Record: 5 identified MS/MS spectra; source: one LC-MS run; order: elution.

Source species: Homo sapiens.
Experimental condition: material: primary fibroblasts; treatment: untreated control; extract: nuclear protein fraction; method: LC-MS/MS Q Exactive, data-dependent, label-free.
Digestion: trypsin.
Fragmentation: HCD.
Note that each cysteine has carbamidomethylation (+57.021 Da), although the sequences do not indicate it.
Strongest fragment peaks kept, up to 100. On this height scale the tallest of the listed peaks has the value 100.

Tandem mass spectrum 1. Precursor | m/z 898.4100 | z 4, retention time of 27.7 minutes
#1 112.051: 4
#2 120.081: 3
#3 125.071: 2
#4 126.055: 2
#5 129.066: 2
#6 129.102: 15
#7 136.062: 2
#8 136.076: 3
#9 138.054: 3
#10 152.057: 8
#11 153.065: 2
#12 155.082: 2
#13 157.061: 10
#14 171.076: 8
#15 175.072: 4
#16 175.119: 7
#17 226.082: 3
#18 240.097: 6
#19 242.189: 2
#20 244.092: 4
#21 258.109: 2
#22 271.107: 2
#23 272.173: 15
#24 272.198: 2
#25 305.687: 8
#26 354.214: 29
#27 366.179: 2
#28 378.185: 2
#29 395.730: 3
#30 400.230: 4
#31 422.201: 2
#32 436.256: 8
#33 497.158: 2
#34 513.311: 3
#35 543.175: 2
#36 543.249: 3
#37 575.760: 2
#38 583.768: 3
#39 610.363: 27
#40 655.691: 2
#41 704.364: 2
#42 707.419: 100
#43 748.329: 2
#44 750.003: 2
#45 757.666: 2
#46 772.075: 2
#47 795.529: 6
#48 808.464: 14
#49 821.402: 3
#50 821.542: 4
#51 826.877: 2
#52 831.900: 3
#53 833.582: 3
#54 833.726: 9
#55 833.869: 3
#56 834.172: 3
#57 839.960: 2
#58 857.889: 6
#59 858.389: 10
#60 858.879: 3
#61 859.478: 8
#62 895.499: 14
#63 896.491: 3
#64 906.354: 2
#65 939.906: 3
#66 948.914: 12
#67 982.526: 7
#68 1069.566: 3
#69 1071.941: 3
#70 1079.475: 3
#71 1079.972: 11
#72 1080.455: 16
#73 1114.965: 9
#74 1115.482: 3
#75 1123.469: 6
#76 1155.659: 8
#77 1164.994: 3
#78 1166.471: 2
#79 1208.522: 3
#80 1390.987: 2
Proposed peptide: KLNSSSSSSSNSSNEREDFDSTSSSSSTPPLQPR selected as M+1 (prob. 90%)
Chemical formula: C142H229N45O64; Bonds covered: 18 of 33; Protein match: Cullin-4B (CUL4B, Q13620)
Peak labels:
175.119	y1
272.173	y2
400.230	y3
513.311	y4
610.363	y5
305.687	y5^2
707.419	y6
354.214	y6^2
808.464	y7
895.499	y8
982.526	y9
1069.566	y10
242.189	b2
704.364	b7
1079.475	b11
583.768	b12^2
826.877	b16^2
948.914	b18^2
1079.972	b20^2
1123.469	b21^2
395.730	y7-H2O^2
939.906	b18-H2O^2
1114.965	b21-NH3^2
1164.994	b22-H2O^2
1208.522	b23-H2O^2
157.061	SS-H2O internal
175.072	SS internal
226.082	NE-H2O internal
244.092	NE internal
436.256	PPLQ internal
120.081	imm F

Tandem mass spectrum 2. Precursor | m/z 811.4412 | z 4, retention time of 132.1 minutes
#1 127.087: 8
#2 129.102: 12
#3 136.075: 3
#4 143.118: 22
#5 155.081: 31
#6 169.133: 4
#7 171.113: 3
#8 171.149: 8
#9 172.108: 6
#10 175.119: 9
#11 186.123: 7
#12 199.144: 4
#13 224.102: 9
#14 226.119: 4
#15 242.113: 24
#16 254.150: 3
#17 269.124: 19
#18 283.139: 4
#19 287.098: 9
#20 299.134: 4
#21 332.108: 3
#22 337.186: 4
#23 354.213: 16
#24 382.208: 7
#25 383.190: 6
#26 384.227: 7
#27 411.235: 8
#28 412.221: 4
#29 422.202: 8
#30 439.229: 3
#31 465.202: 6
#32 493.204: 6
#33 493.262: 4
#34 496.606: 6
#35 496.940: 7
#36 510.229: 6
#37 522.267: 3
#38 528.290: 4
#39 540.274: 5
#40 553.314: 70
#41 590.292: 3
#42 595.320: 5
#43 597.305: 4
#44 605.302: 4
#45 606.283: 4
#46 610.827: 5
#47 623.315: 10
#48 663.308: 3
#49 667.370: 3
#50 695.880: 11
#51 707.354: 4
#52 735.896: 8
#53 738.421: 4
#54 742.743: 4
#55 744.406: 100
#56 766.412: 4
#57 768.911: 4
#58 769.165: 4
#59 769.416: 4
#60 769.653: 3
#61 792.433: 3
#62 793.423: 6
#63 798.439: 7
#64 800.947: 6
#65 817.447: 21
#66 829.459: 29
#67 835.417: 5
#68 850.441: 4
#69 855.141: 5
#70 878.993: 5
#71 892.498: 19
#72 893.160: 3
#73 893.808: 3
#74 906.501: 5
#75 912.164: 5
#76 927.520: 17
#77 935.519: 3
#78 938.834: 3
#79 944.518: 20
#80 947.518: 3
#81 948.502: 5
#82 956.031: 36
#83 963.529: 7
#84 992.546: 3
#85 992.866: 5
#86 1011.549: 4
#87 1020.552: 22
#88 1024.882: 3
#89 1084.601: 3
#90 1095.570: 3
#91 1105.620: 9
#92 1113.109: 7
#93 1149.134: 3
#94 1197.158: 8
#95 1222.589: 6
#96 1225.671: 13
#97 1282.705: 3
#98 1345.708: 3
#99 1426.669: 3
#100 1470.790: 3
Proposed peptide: GLPGSPGNIGPAGKEGPVGLPGIDGRPGPIGPAGAR (prob. 99%)
Chemical formula: C142H232N44O43; Bonds covered: 25 of 35; Protein match: Collagen alpha-2(I) chain (COL1A2, P08123)
Peak labels:
175.119	y1
528.290	y6
738.421	y8
892.498	y10
1105.620	y12
553.314	y12^2
610.827	y13^2
667.370	y14^2
695.880	y15^2
744.406	y16^2
496.606	y16^3
800.947	y17^2
829.459	y18^2
878.993	y19^2
927.520	y20^2
956.031	y21^2
1020.552	y22^2
1084.601	y23^2
1113.109	y24^2
1197.158	y26^2
798.439	y26^3
1225.671	y27^2
817.447	y27^3
855.141	y28^3
893.160	y29^3
912.164	y30^3
944.518	y31^3
1024.882	y34^3
768.911	y34^4
171.113	b2
412.221	b5
793.423	b9
850.441	b10
1470.790	b33^2
735.896	y16-NH3^2
792.433	y17-NH3^2
947.518	y21-NH3^2
1011.549	y22-H2O^2
663.308	b8-NH3
143.118	a2
384.227	a5
127.087	PG-CO internal
155.081	PG internal
186.123	GK internal
224.102	PGS-H2O internal
226.119	GPA internal
242.113	PGS internal
254.150	GPV internal
269.124	PGN internal
283.139	GPAG internal
299.134	GSPG internal
354.213	PAGK internal
382.208	PGNI internal
383.190	EGPV internal
439.229	PGNIG internal
510.229	PGSPGN internal
540.274	PAGKEG internal
496.940	y16^3 13C
769.165	y34^4 13C
769.416	y34^4 13C2

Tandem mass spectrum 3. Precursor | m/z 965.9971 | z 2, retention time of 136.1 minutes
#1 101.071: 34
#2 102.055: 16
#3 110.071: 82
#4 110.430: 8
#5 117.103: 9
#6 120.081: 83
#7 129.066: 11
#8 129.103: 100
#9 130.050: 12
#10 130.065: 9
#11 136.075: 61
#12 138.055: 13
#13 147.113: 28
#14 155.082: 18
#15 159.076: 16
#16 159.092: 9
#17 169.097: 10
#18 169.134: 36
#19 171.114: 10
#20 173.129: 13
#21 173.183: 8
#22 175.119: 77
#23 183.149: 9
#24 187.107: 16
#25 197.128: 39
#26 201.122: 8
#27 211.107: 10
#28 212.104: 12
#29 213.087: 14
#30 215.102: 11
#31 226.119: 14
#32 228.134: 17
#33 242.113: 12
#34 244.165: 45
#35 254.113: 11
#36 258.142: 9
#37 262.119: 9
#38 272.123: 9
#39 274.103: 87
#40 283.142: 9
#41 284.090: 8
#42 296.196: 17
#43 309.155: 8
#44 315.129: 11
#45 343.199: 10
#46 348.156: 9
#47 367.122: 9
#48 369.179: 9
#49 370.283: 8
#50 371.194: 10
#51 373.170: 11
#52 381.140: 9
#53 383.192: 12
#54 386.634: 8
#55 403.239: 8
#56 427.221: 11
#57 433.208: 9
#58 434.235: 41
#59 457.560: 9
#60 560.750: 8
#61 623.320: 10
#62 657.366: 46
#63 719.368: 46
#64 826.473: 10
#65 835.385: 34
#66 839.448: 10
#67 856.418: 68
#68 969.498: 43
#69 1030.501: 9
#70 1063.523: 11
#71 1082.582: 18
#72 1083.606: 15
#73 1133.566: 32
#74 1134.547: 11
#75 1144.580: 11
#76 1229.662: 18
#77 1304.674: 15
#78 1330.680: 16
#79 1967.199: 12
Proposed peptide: TGDVVETFILHSSSPSVR (prob. 99%)
Chemical formula: C84H135N23O29; Bonds covered: 9 of 17; Protein match: Triple functional domain protein (TRIO, O75962)
Peak labels:
175.119	y1
719.368	y7
856.418	y8
969.498	y9
1082.582	y10
1229.662	y11
159.076	b2
274.103	b3
373.170	b4
272.123	GDV internal
371.194	GDVV internal
102.055	imm E
110.071	imm H
120.081	imm F

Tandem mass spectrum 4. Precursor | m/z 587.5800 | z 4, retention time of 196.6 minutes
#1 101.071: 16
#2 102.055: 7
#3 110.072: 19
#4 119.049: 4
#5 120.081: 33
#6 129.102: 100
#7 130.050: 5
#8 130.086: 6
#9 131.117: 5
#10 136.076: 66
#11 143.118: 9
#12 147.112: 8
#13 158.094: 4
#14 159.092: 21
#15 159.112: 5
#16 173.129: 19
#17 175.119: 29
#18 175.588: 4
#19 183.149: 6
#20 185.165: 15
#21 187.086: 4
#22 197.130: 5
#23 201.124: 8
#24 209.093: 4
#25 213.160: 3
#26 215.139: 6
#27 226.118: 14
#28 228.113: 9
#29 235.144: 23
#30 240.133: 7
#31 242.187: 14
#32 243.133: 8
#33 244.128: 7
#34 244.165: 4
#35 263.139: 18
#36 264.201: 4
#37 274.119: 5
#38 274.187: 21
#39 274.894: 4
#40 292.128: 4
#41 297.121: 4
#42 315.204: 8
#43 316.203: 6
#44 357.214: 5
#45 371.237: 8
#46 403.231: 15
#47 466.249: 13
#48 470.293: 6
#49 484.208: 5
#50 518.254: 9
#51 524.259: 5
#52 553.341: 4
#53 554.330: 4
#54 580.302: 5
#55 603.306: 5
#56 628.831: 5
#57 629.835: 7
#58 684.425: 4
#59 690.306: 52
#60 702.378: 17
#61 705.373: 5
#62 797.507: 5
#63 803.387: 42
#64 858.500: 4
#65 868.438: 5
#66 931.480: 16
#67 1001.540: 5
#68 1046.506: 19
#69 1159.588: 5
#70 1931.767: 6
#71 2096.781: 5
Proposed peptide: LKTVLELQYVLDKLGDDEVR selected as M+1 (prob. 90%)
Chemical formula: C105H176N26O34; Bonds covered: 13 of 19; Protein match: Caprin-1 (CAPRIN1, Q14444)
Peak labels:
175.119	y1
274.187	y2
403.231	y3
518.254	y4
690.306	y6
803.387	y7
931.480	y8
466.249	y8^2
1046.506	y9
1159.588	y10
580.302	y10^2
629.835	y11^2
702.378	y18^3
242.187	b2
684.425	b6
797.507	b7
158.094	y1-NH3
173.129	TV-CO internal
185.165	VL-CO internal
201.124	TV internal
213.160	VL internal
215.139	LE-CO internal
235.144	YV-CO internal
243.133	LE internal
244.128	DK internal
263.139	YV internal
292.128	QY internal
357.214	LDK internal
470.293	LDKL internal
101.071	imm Q
102.055	imm E
136.076	imm Y

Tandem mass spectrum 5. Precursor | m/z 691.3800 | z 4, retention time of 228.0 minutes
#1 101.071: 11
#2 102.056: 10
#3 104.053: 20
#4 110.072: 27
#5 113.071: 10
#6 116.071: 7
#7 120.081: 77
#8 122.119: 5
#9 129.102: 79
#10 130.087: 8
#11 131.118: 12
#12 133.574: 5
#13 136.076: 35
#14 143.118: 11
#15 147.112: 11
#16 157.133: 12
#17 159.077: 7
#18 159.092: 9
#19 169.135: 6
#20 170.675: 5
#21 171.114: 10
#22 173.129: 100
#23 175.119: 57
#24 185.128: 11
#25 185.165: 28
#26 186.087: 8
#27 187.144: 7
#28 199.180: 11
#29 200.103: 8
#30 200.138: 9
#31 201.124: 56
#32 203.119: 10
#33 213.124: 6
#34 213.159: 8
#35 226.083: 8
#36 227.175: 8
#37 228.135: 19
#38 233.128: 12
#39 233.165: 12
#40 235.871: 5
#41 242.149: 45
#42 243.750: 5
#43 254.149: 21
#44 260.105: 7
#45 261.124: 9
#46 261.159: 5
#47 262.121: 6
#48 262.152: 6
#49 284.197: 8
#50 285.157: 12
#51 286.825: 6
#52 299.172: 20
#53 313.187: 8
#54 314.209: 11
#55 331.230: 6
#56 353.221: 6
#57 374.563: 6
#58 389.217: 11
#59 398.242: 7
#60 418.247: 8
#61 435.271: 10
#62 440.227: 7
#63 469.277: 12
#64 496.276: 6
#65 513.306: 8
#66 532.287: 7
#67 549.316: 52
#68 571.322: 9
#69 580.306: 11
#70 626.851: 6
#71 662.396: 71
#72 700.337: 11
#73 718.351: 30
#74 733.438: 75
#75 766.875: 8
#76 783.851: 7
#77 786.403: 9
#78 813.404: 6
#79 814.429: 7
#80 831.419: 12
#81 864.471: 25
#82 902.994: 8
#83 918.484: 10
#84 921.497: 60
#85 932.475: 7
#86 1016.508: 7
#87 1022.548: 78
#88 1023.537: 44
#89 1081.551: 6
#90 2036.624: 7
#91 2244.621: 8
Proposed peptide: SLLQAVANLPYKGGNTLTGMALNFIR (prob. 90%)
Chemical formula: C124H204N34O35S; Bonds covered: 12 of 25; Protein match: Collagen alpha-1(XII) chain (COL12A1, Q99715)
Peak labels:
175.119	y1
435.271	y3
549.316	y4
662.396	y5
733.438	y6
864.471	y7
921.497	y8
1022.548	y9
201.124	b2
314.209	b3
513.306	b5
814.429	b16^2
418.247	y3-NH3
532.287	y4-NH3
918.484	y17-NH3^2
496.276	b5-NH3
173.129	a2
143.118	AV-CO internal
157.133	AL-CO internal
159.077	TG internal
171.114	AV internal
185.128	AL internal
186.087	AN internal
199.180	LL-CO internal
200.103	QA internal
200.138	NL-CO internal
227.175	LL internal
228.135	NL internal
233.128	PY-CO internal
233.165	FI-CO internal
242.149	LQ internal
260.105	GMA internal
261.124	PY internal
261.159	FI internal
285.157	VAN internal
299.172	QAV internal
313.187	LQA internal
389.217	PYK internal
398.242	VANL internal
101.071	imm Q
104.053	imm M
120.081	imm F
136.076	imm Y